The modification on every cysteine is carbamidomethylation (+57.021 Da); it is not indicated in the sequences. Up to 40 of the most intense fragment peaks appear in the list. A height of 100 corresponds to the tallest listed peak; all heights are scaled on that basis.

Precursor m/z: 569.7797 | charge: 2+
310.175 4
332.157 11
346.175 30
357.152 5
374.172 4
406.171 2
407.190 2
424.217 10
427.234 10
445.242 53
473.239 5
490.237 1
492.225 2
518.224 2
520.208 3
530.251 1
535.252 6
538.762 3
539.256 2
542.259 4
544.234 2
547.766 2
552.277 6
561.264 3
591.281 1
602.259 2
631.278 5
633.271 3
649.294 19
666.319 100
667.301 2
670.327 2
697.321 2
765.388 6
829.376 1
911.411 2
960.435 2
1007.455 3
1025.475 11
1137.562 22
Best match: LN[Ammonia-loss]YVNQNYK (confidence 70%)
Neutral mass: 1137.545 Da
Peak identities:
ion	m/z
y2	310.18
a3	346.18
int. NQN	357.15
b3	374.17
int. QNY	406.17
y3-NH3	407.19
y3	424.22
a4	445.24
b4	473.24
y4-NH3	535.25
y4	552.28
precursor-NH3++	561.26
y5-NH3	649.29
y5	666.32
b6-H2O	697.32
y6	765.39
b7	829.38
y7-NH3	911.41
y8	1025.48

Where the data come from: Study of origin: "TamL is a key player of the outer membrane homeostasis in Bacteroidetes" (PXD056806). Biological source: Flavobacterium johnsoniae. Proteolysis was carried out with trypsin. The measurements were made on timsTOF Pro.